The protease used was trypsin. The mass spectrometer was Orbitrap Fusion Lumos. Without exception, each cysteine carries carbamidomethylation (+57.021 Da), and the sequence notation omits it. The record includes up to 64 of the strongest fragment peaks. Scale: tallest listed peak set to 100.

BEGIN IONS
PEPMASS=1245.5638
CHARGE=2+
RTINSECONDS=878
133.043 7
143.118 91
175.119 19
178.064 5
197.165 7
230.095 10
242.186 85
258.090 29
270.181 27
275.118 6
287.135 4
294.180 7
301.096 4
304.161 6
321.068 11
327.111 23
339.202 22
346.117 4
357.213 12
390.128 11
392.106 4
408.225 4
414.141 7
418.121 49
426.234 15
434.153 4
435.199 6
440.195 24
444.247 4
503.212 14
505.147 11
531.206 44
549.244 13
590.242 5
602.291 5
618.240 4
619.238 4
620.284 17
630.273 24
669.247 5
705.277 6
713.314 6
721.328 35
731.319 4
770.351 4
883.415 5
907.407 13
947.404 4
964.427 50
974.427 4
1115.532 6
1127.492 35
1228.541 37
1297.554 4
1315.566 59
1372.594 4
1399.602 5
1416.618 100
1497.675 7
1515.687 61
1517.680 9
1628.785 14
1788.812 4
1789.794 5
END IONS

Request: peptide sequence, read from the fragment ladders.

Precursor m/z 1245.5638 at 2+ works out to 2489.113 Da neutral mass.

y-ion series, C-terminus onward, starting at 19.018 (water plus a proton):
y1 175.119: +156.101 = R
y2 304.161: +129.042 = E
y3 435.199: +131.038 = M
y4 549.244: +114.045 = N
y5 620.284: +71.040 = A
y6 721.328: +101.044 = T
y7 907.407: +186.079 = W
y8 964.427: +57.020 = G
y9 1127.492: +163.065 = Y
y10 1228.541: +101.049 = T
y11 1315.566: +87.025 = S
y12 1416.618: +101.052 = T
y13 1515.687: +99.069 = V
y14 1628.785: +113.098 = L/I
y15 1788.812: +160.027 = C(+57.02)
Interval from the last y ion to the full peptide (MH+): 701.31 = residues left unassigned

The steps fix [gap 701.31]CLVTSTYGWTANMER, where a mass stands for residues that they leave open. Leu and Ile weigh the same, so both are written L.

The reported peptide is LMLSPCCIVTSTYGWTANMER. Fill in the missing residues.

- LMLSPC[Carbamidomethyl]: calculated 701.324, observed 701.31
Calculated mass 2489.121 Da; observed 2489.113 Da.

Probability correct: 99%
Matched peaks: 133.04: imm. C(cam) | 175.12: y1 | 230.10: int. PC-CO | 258.09: int. PC | 287.14: y2-NH3 | 304.16: y2 | 321.07: int. CC | 418.12: int. PCC | 434.15: int. CCI | 435.20: y3 | 531.21: int. PCCI | 549.24: y4 | 620.28: y5 | 630.27: int. PCCIV | 721.33: y6 | 731.32: int. PCCIVT | 907.41: y7 | 947.40: y8-NH3 | 964.43: y8 | 1127.49: y9 | 1228.54: y10 | 1297.55: y11-H2O | 1315.57: y11 | 1399.60: y12-NH3 | 1416.62: y12 | 1497.68: y13-H2O | 1515.69: y13 | 1628.79: y14 | 1788.81: y15